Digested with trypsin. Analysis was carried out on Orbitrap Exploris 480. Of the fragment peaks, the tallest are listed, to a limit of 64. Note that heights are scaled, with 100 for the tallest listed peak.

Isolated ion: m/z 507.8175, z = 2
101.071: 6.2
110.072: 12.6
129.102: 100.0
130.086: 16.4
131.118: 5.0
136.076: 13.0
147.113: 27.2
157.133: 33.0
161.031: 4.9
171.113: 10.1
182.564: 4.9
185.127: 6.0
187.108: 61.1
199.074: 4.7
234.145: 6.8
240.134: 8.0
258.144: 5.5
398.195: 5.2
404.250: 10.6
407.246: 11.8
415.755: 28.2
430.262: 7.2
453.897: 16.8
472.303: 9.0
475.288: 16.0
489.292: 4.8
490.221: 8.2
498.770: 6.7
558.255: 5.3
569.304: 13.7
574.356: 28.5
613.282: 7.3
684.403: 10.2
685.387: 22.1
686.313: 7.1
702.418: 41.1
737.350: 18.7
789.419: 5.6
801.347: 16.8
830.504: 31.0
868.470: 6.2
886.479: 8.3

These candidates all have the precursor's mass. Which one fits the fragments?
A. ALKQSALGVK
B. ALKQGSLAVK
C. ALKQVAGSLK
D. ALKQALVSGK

C fits best. b and y ions with a match: 7 for A, 7 for B, 9 for C and 7 for D.

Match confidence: 0.99
Ion assignments:
* 101.071 = imm(Q)
* 129.102 = y1-H2O
* 130.086 = y1-NH3
* 147.113 = y1
* 157.133 = a2
* 171.113 = internal VA
* 185.127 = b2
* 240.134 = internal GSL-H2O
* 258.144 = internal GSL
* 404.250 = y4
* 407.246 = y8-NH3 2+
* 415.755 = y8 2+
* 472.303 = y9 2+
* 475.288 = y5
* 574.356 = y6
* 684.403 = y7-H2O
* 685.387 = y7-NH3
* 702.418 = y7
* 830.504 = y8